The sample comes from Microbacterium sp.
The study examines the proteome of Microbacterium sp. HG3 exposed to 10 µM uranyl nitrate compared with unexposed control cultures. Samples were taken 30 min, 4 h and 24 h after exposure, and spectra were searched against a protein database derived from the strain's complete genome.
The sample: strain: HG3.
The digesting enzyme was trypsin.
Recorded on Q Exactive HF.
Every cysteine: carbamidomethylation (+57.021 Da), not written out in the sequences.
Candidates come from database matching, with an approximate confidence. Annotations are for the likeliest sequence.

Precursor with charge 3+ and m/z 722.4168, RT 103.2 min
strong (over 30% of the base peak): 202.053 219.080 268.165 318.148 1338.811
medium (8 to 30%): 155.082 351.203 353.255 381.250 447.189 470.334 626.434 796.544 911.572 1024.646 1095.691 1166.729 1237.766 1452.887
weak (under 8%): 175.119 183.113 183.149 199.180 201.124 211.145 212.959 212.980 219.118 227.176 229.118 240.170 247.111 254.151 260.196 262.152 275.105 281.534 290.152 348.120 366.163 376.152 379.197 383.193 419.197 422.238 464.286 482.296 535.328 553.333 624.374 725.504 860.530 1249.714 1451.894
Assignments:
* 219.080 = b2
* 268.165 = int. PGL
* 1338.811 = y13
* 318.148 = b3
* 155.082 = b2-CH4SO
* 1166.729 = y11
* 1095.691 = y10
* 911.572 = y8
* 1237.766 = y12
* 1024.646 = y9
* 381.250 = int. PGLI
* 796.544 = y7
* 470.334 = y4
* 447.189 = b4
* 1452.887 = y14 isotope
* 626.434 = y5
* 383.193 = b4-CH4SO
* 229.118 = int. VE
* 1451.894 = y14
* 290.152 = a3
* 247.111 = int. M[Oxidation]V
* 254.151 = b3-CH4SO
* 419.197 = a4
* 553.333 = int. PGLITA
* 219.118 = int. M[Oxidation]V-CO
* 201.124 = int. VE-CO
* 376.152 = int. M[Oxidation]VE
* 199.180 = int. LI-CO
* 482.296 = int. PGLIT
* 211.145 = int. PL
* 725.504 = y6
* 183.149 = int. PL-CO
* 227.176 = int. LI
* 260.196 = y2
Candidate: AM[Oxidation]VEPGLITAAALDAVRPLIK, 99%
Modified residues: oxidation on M2 | Formula: C97H169N25O28S | Calculated monoisotopic mass: 2164.2290 Da | Explained intensity: 79% | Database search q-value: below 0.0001 | Measured neutral mass: 2164.229 Da | Order not fixed by the main ion series: A1-M2, P5-L7, P18-L19, I20-K21